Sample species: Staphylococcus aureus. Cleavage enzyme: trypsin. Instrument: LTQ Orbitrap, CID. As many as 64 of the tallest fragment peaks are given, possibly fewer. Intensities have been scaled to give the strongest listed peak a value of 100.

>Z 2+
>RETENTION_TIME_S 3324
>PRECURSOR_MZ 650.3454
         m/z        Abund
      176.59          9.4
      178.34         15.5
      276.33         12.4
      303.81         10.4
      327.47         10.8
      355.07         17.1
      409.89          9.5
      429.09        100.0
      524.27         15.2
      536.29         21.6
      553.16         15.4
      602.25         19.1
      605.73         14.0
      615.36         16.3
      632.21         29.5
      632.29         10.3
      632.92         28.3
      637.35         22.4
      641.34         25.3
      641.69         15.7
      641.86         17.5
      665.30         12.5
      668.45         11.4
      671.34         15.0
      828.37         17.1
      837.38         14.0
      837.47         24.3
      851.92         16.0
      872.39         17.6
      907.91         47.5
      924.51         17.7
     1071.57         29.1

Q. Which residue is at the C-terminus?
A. Lysine, i.e. K.

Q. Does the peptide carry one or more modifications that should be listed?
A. Negative.

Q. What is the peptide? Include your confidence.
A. IDFSSILETFK
Assignment confidence: 99%

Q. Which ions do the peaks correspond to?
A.
524.27  y4
536.29  y9 2+
637.35  y5
641.34  prec-H2O 2+
837.47  y7
924.51  y8
1071.57  y9

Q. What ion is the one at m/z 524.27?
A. What appears at m/z 524.27 is y4, namely the last 4 residues (ETFK), charge 1+.